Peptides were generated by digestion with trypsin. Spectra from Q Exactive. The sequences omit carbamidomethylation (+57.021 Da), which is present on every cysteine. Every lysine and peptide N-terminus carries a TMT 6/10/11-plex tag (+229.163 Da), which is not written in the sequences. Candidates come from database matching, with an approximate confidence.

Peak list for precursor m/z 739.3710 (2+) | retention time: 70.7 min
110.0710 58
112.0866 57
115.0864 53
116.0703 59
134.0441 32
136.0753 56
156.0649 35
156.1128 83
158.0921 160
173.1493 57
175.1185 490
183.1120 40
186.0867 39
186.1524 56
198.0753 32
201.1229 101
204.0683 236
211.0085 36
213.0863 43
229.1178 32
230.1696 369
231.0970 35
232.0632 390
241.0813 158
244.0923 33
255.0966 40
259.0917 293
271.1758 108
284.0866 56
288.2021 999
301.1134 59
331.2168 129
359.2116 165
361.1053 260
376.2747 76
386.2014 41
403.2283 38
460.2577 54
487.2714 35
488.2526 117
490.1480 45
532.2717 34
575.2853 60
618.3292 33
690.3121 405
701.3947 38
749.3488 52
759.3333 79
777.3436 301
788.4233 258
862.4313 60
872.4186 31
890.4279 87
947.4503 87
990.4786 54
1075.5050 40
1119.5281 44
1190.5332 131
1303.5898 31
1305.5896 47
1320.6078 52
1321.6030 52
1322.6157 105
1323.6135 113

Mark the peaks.
175.1185 -> y1 +R, 288.2021 -> y2 +L, 403.2283 -> y3 +D, 701.3947 -> y6 +LGQ, 788.4233 -> y7 +S, 990.4786 -> y9 +SD, 1119.5281 -> y10 +E, 359.2116 -> b1 +E, 488.2526 -> b2 +E, 575.2853 -> b3 +S, 690.3121 -> b4 +D, 777.3436 -> b5 +S, 890.4279 -> b6 +L, 947.4503 -> b7 +G, 1075.5050 -> b8 +Q, 1190.5332 -> b9 +D, 158.0921 -> y1-NH3, 271.1758 -> y2-NH3, 386.2014 -> y3-NH3, 759.3333 -> b5-H2O, 872.4186 -> b6-H2O, 331.2168 -> a1, 460.2577 -> a2, 749.3488 -> a5, 862.4313 -> a6, 183.1120 -> int(SL-H2O), 186.0867 -> int(GQ), 201.1229 -> int(SL), 229.1178 -> int(DL), 244.0923 -> int(QD), 301.1134 -> int(GQD), 112.0866 -> immonium R-NH3, 230.1696 -> tag ion

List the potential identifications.
EESDSLGQDLR
Assignment confidence: firm

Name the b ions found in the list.
b1, b2, b3, b4, b5, b6, b7, b8 and b9.

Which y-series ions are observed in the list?
y1, y2, y3, y6, y7, y9 and y10.

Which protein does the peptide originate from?
Death-associated protein kinase 3 (DAPK3, O43293), residues 369 to 379.